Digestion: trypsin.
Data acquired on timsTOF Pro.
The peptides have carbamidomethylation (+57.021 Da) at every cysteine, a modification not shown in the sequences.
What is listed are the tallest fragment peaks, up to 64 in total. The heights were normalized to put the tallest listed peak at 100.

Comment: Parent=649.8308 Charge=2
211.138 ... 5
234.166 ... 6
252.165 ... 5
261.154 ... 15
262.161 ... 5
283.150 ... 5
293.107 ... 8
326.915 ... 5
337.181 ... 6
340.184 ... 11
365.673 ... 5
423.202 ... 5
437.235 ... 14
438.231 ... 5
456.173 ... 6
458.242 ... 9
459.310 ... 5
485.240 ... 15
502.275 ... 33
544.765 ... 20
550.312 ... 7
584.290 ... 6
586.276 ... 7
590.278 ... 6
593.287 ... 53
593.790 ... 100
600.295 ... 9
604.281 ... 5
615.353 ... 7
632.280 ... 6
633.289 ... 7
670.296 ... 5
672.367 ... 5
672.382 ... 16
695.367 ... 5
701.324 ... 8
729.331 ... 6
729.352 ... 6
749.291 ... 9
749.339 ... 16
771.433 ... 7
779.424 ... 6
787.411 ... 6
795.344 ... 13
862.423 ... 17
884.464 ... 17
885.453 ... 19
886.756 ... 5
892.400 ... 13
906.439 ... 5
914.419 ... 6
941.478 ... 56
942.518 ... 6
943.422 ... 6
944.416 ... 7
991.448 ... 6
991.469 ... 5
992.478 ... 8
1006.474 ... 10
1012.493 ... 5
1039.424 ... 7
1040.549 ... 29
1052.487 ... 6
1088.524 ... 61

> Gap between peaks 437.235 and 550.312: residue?
The peaks are 113.077 apart, matching leucine or isoleucine (L/I) with residue mass 113.084.

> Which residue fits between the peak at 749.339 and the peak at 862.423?
Here the gap is 113.084, a match for leucine or isoleucine (L/I) with its residue mass of 113.084.

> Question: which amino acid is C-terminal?
K, lysine.

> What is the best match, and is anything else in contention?
- LPPELYEYFK: confident, 99%

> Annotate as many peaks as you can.
211.14 (b2) | 340.18 (int. PEL) | 423.20 (y6-17^2) | 437.24 (b4) | 456.17 (int. YEY) | 544.77 (y8^2) | 550.31 (b5) | 584.29 (y9-18^2) | 586.28 (y4) | 593.29 (y9^2) | 600.30 (int. PPELY) | 695.37 (b6-18) | 749.34 (y5) | 795.34 (int. PELYEY) | 862.42 (y6) | 991.47 (y7) | 1088.52 (y8)